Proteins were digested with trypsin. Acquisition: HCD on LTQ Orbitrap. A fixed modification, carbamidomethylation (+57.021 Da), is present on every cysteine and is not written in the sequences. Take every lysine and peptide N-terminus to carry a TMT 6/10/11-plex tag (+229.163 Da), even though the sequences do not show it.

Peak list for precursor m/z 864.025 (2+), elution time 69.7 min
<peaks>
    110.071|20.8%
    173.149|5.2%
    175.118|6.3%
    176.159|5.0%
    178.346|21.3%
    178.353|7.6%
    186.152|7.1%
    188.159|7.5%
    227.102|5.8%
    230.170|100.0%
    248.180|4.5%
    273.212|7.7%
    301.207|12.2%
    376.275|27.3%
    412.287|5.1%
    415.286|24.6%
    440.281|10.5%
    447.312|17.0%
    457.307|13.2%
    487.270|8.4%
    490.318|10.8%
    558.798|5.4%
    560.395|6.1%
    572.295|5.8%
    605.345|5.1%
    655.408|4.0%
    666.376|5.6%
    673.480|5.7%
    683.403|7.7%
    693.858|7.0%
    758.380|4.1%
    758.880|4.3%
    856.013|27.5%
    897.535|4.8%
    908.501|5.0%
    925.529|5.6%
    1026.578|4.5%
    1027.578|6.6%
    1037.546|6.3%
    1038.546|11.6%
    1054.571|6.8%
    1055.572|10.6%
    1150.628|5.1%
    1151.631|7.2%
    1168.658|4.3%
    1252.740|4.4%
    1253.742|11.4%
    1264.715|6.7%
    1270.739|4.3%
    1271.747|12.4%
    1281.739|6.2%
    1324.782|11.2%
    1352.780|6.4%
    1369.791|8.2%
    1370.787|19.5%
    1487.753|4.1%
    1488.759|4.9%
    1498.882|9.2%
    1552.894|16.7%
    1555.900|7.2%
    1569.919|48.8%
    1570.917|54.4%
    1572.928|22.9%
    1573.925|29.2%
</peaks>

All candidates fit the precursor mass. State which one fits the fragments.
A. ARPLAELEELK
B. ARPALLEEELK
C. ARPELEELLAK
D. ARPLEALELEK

C - ARPELEELLAK.

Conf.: 99%
Assigned peaks:
230.170: whole tag
376.275: y1
447.312: y2
457.307: b2
301.207: b1
440.281: b2-NH3
273.212: a1
683.403: b4
1151.631: b8-NH3 isotope
1054.571: b7
1037.546: b7-NH3
560.395: y3
673.480: y4
666.376: b4-NH3
925.529: b6
1150.628: b8-NH3
908.501: b6-NH3
897.535: a6
1026.578: a7
1252.740: y9-H2O
1270.739: y9
655.408: a4